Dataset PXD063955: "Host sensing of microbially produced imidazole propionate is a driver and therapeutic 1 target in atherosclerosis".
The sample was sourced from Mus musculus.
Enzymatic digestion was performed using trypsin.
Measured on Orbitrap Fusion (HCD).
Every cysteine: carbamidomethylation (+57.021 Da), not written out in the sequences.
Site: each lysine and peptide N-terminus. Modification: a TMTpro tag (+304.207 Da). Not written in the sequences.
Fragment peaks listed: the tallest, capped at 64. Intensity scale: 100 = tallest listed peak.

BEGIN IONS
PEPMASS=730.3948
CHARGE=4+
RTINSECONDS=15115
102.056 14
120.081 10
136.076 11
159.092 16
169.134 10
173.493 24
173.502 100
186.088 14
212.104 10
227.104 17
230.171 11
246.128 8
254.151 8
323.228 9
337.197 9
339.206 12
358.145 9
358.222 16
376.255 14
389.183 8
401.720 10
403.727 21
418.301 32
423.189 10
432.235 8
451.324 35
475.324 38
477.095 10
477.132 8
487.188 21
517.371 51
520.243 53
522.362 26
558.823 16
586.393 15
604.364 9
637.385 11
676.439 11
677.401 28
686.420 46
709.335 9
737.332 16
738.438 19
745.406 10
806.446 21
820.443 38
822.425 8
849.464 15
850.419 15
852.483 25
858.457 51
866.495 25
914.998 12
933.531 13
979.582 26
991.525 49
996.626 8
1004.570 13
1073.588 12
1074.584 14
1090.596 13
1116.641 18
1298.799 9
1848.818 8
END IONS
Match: LVCEGQVLPEMEIHLQTDAK [99%]
Elemental formula: C115[13C]14H214N28[15N]4O39S2
Calculated monoisotopic mass: 2917.5538 Da
Error: -1.3 ppm
Bond coverage: 15 of 19
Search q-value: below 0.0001
From protein: Heat shock protein 75 kDa, mitochondrial (Trap1, Q9CQN1)
Location: 133-152
Protein's organism: Mus musculus
Measured neutral mass: 2917.550 Da
Stretches of unproven order: G5-Q6, P9-E10, M11-I13
Matched peaks: 102.056 is E immonium | 358.145 is int. PEM | 418.301 is b1+ | 451.324 is y1+ | 487.188 is int. PEME | 517.371 is b2+ | 522.362 is y2+ | 558.823 is y7++ | 637.385 is y3+ | 677.401 is b3+ | 737.332 is int. PEMEIH | 738.438 is y4+ | 745.406 is y10++ | 806.446 is b4+ | 849.464 is y5-NH3+ | 858.457 is y12++ | 866.495 is y5+ | 914.998 is y13++ | 979.582 is y6+ | 991.525 is b6+ | 1090.596 is b7+ | 1116.641 is y7+